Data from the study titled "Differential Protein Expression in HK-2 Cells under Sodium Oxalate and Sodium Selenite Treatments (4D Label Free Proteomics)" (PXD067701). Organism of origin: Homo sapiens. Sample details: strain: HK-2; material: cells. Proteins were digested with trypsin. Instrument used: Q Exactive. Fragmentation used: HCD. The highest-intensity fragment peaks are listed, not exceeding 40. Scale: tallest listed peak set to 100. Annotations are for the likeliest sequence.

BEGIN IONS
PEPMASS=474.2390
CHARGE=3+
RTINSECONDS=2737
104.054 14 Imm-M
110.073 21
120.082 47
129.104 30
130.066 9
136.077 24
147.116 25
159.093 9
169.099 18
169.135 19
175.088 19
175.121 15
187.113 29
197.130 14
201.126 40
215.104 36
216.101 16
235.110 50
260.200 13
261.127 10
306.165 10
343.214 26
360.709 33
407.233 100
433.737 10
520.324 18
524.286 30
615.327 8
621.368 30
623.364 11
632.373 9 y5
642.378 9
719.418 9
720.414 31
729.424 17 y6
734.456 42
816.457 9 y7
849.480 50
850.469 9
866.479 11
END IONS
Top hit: C(+57.02)SEEVSPMQLIK
Est. probability: 90%
Competing matches: none
Modified residues: carbamidomethylation on C1
Monoisotopic mass: 1419.6738 Da
Precursor error: +15.0 ppm
Explained intensity: 5%
Protein: E3 ubiquitin-protein ligase RNF213 (RNF213, Q63HN8)
Protein positions: 3008-3019
Taxon: Homo sapiens
Observed mass: 1419.695 Da
Order not shown by the fragments: C1-V5, M8-K12